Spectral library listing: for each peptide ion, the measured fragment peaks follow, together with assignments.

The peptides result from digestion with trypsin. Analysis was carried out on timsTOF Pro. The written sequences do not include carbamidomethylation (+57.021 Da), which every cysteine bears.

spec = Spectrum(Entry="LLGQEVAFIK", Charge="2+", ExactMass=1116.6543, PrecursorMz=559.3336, mz_values=np.array([218.905,295.107,298.101,316.130,342.150,356.192,369.176,369.197,386.166,400.605,402.682,407.265,414.192,419.228,428.209,440.218,444.178,462.193,465.241,469.218,478.299,485.238,527.282,533.230,577.373,588.296,600.324,604.311,615.281,632.299,702.264,706.414,717.401,834.473,858.453,891.486,893.391,989.461,1004.571,1006.478]), intensity_values=np.array([8.0,6.7,7.2,7.2,17.3,7.9,10.4,7.5,8.6,7.4,8.0,32.5,21.3,11.7,24.7,10.0,6.6,11.1,7.7,7.1,72.9,25.3,20.5,7.2,15.7,9.8,6.5,12.1,39.6,20.5,6.8,29.2,10.2,8.0,6.7,100.0,18.5,9.8,18.7,14.3]), ion=["","","","","","","","","","","","y3","","","","","","","","","y4","","","","y5","","","","","","","y6","","y7","","y8","","","y9",""])
Confidence in the match: 0.99

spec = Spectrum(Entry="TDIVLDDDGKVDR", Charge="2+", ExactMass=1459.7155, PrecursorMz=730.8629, mz_values=np.array([284.142,302.176,330.165,389.214,429.230,460.210,492.725,542.320,549.263,557.283,566.281,574.327,584.229,600.773,662.384,666.363,673.343,674.365,678.318,678.778,680.841,689.355,703.859,705.873,707.337,709.273,723.342,723.395,804.381,919.410,985.475,1015.479,1032.495,1034.565,1051.597,1131.555,1244.648,1460.715,1461.744,2189.923]), intensity_values=np.array([3.6,3.3,25.6,5.1,5.7,4.9,3.9,3.5,3.6,3.8,9.1,9.9,3.5,3.5,3.7,3.6,4.7,3.6,3.7,4.2,3.8,10.5,4.3,3.4,4.5,3.4,6.0,3.3,29.1,33.3,4.1,6.7,100.0,6.4,5.2,21.2,33.6,51.0,38.8,8.7]), ion=["","","b3","y3","b4","y8++","","b5","","y10-H2O++","y10++","y5","","","","","","","","","","y6","","","","","","","y7","y8","","y9-NH3","y9","","","y10","y11","prec","",""])
Confidence in the match: 0.99

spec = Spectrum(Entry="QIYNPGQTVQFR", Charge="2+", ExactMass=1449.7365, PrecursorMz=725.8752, mz_values=np.array([242.149,283.171,388.218,391.196,405.215,458.274,474.237,491.791,501.246,502.240,514.255,549.314,556.267,559.283,625.839,639.787,650.357,667.836,688.405,696.315,717.893,718.319,775.388,778.416,784.377,803.399,835.434,914.469,916.460,932.492,1027.486,1046.533,1099.478,1209.599,1209.718,1414.703,1432.725,1450.784,1450.794,1452.646]), intensity_values=np.array([3.4,3.4,3.3,4.4,17.6,6.5,4.0,3.5,6.3,6.3,4.1,6.0,3.1,4.1,5.6,5.2,10.1,3.1,3.3,4.8,5.0,3.2,5.9,5.4,3.6,3.4,11.1,7.3,3.5,91.6,8.2,27.7,4.6,22.9,3.1,8.8,100.0,12.4,9.9,19.2]), ion=["b2","","","internal IYN","b3","","","","b4-H2O","","","y4","","","","","y5","","","","","","","y6","","","y7","y8-H2O","","y8","","y9","","y10","","","","","",""])
Confidence in the match: 0.99

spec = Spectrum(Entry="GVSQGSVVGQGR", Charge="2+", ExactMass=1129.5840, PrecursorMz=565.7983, mz_values=np.array([244.126,245.620,297.117,343.207,379.201,395.214,399.214,400.203,404.130,406.165,413.253,417.216,417.231,422.178,426.227,427.135,435.735,497.736,499.262,516.287,524.791,534.234,559.289,576.294,581.300,615.351,617.329,681.115,702.388,741.380,759.412,759.454,774.395,817.364,856.432,871.447,887.465,957.484,974.492,974.520]), intensity_values=np.array([7.1,5.6,5.3,6.6,5.2,5.4,5.9,5.4,5.3,5.6,5.6,43.4,18.9,6.8,11.3,7.0,5.7,5.5,5.1,54.8,6.6,5.5,6.0,8.1,5.9,31.4,6.3,8.5,41.8,15.8,100.0,10.7,23.8,15.0,5.8,14.9,37.7,5.5,15.1,5.2]), ion=["b3","","","","","","","","","","","y4","","","","","","","y5-NH3","y5","","","","","","y6","","","y7","y8-H2O","y8","","","","","","y9","y10-NH3","y10",""])
Confidence in the match: 0.99

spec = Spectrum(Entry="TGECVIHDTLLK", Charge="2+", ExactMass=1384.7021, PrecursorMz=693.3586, mz_values=np.array([260.193,288.119,347.099,357.136,420.154,448.148,456.204,467.226,474.326,504.292,519.220,547.218,580.307,589.353,616.304,660.304,685.317,726.412,769.363,798.358,811.336,821.486,839.496,840.412,912.386,938.562,995.422,1013.437,1014.437,1098.522,1098.598,1126.519,1209.632,1227.635,1239.602,1284.657,1320.596,1367.694,1385.706,1386.550]), intensity_values=np.array([2.3,2.4,2.5,2.4,3.3,3.2,2.5,2.3,4.0,2.2,2.4,4.7,8.4,8.9,2.4,5.8,2.1,22.5,3.6,3.9,1.9,2.3,21.1,3.4,5.7,10.5,7.8,3.3,7.2,4.5,25.8,12.8,4.5,11.7,1.9,11.1,2.5,5.5,100.0,3.4]), ion=["y2","b3","internal GEC","","a4","b4","","internal IHDT","y4","","a5","b5","","y5","","b6","","y6","","","","y7-H2O","y7","","b8","y8","b9-H2O","b9","","a10","y9","b10","y10-H2O","y10","b11","y11","","","prec",""])
Confidence in the match: 0.98